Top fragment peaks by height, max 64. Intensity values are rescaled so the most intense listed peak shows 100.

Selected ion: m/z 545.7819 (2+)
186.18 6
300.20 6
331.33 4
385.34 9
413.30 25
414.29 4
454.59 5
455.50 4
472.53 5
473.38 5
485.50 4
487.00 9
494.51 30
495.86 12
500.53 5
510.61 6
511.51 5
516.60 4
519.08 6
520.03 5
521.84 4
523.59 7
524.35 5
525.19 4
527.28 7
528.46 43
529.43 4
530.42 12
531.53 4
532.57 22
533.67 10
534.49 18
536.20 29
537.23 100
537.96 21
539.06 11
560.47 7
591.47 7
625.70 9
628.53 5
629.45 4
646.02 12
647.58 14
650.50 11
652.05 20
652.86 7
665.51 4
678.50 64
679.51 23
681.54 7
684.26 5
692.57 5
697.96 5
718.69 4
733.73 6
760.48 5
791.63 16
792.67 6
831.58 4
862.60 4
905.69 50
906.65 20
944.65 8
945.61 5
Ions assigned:
331.33: y3 +ALK
591.47: y5 +EM
678.50: y6 +S
791.63: y7 +I
905.69: y8 +N
186.18: b2 +GQ
300.20: b3 +N
413.30: b4 +I
500.53: b5 +S
629.45: b6 +E
760.48: b7 +M
831.58: b8 +A
944.65: b9 +L
385.34: a4
537.23: precursor-H2O^2+
414.29: b4 iso1
679.51: y6 iso1
792.67: y7 iso1
906.65: y8 iso1
945.61: b9 iso1
Candidates, best first:
1) GQNISEMALK | 0.99
Calculated mass: 1089.5488 Da
Share of listed intensity explained: 47%
Bond coverage: 8 of 9
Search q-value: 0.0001
Source protein: NADP-dependent oxidoreductase domain-containing protein (SELMODRAFT_109892, D8S6H2)
Location: 240-249
Protein's organism: Selaginella moellendorffii
Observed mass: 1089.549 Da
Residues whose order the peaks leave open: G1-Q2

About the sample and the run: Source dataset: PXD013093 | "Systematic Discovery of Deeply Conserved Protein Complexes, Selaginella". The sample analysed here came from Selaginella moellendorffii. Recorded for this sample: run type: fraction series; material: green tissue; extract: native protein extract, size exclusion chromatography; fraction: SEC fraction 26. Cleavage enzyme: trypsin. Instrument used: Orbitrap Fusion Lumos. Fragment tolerance: 0.5 m/z.